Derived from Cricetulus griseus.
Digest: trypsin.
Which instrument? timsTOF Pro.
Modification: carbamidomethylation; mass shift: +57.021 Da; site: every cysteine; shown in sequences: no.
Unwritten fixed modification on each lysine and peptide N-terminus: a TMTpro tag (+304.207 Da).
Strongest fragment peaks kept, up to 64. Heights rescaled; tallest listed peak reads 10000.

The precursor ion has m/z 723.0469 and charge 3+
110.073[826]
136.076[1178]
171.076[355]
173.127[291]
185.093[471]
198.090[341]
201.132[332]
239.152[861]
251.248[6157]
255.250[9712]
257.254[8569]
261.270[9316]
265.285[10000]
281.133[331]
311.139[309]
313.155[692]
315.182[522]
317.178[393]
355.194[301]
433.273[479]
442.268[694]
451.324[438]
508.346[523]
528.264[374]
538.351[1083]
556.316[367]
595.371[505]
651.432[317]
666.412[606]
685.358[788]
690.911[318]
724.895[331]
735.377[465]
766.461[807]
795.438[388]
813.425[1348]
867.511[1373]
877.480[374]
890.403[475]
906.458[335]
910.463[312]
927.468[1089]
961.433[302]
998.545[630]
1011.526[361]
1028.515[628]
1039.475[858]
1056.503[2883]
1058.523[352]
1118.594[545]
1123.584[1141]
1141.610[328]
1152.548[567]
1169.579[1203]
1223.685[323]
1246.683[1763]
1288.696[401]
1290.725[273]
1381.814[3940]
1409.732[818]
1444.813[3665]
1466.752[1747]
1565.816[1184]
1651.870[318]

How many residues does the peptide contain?
13 residues.

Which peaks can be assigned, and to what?
110.073 [imm. H], 442.268 [b1+], 451.324 [y1+], 538.351 [y2+], 556.316 [b2+], 651.432 [y3+], 685.358 [b3+], 766.461 [y4+], 813.425 [b4+], 867.511 [y5+], 927.468 [b5+], 998.545 [y6+], 1039.475 [b6-NH3+], 1056.503 [b6+], 1152.548 [b7-NH3+], 1169.579 [b7+]

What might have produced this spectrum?
HNEQNELMTDISK - 99%

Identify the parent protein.
Melanoma inhibitory activity protein 2 (LOC100768570, A0A9J7JU02), residues 767 to 779 (not unique: other genes encoding it, 4).